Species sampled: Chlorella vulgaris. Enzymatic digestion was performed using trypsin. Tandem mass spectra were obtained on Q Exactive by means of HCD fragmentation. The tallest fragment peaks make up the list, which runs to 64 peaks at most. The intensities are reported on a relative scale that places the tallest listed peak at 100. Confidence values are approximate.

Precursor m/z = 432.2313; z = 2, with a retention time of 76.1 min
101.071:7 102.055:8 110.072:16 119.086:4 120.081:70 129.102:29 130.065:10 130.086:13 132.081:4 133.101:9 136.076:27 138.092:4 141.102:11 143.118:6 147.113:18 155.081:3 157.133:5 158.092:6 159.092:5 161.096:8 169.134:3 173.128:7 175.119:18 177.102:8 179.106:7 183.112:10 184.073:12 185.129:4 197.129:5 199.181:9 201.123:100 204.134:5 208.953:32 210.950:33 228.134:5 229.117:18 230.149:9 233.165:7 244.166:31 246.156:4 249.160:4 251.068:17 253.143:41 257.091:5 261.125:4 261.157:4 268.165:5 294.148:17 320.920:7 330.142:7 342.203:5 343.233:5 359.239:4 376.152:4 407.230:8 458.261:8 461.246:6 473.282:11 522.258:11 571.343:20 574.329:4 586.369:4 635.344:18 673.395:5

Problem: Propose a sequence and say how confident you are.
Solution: {"DLLDIM[+15.9949]K": 0.99}

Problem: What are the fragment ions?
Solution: 129.102 -> y1-H2O; 130.086 -> y1-NH3; 147.113 -> y1; 201.123 -> a2; 229.117 -> b2; 230.149 -> y2-CH4SO; 294.148 -> y2; 342.203 -> b3; 343.233 -> y3-CH4SO; 376.152 -> internal-DIM[+15.9949]; 407.230 -> y3; 458.261 -> y4-CH4SO; 522.258 -> y4; 571.343 -> y5-CH4SO; 635.344 -> y5

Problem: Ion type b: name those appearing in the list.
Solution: b2 and b3.